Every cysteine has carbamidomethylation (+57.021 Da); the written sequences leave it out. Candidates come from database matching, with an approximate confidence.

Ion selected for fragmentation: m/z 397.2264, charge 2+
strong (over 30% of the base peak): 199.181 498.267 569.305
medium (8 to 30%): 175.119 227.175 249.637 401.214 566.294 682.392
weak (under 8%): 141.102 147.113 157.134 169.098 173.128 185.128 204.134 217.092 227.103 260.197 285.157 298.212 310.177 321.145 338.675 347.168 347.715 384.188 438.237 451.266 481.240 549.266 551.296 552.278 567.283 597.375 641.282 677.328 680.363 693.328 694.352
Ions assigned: y1 147.113, y5 567.283, y6 680.363, b2 227.175, y5-H2O 549.266, a2 199.181
Peptide candidates:
1) IIGFTDK (0.35)
2) LLSFGEK (0.25)
3) anything else (0.40)
Different peptides fit this precursor.
Precursor neutral mass: 792.438 Da

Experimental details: The sample material stems from Bos taurus. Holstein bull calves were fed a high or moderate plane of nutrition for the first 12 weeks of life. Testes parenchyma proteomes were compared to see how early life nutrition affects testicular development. Conditions of this sample: material: testes parenchyma. Digest: trypsin. Fragmentation: HCD; instrument: Q Exactive.